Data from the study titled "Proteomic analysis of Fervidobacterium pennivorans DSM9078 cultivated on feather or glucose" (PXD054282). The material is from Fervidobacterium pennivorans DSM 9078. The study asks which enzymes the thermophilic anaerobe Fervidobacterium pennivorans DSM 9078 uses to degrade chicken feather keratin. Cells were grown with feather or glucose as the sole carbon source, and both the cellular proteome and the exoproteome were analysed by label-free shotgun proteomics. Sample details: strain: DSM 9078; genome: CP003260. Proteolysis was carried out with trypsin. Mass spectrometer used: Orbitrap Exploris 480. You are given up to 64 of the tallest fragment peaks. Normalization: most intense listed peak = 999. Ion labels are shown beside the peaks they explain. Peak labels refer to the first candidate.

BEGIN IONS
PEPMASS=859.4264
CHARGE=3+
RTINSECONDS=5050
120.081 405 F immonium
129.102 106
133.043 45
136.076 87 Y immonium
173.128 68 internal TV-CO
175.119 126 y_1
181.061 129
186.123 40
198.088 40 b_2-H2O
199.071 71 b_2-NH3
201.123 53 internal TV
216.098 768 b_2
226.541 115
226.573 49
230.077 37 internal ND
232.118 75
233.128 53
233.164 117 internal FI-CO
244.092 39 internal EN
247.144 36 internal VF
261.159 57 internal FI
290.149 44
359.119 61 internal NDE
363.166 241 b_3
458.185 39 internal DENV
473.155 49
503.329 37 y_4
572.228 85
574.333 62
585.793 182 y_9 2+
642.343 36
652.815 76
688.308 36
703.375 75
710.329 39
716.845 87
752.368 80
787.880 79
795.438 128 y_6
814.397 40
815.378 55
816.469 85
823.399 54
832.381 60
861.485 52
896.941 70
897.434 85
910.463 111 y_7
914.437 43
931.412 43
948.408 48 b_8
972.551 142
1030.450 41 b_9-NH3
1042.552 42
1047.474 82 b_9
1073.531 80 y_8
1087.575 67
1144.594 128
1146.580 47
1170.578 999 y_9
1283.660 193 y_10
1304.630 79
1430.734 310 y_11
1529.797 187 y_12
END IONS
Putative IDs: {"SQFINDENVVFLPYDYETVKR": "high, 99%"}
Molecular formula: C118H174N28O37 | Theoretical neutral mass: 2575.2595 Da | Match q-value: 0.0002 | Protein: Ornithine/acetylornithine aminotransferase (Ferpe_0315, H9UAB3) | Organism: Fervidobacterium pennivorans | Measured neutral mass: 2575.257 Da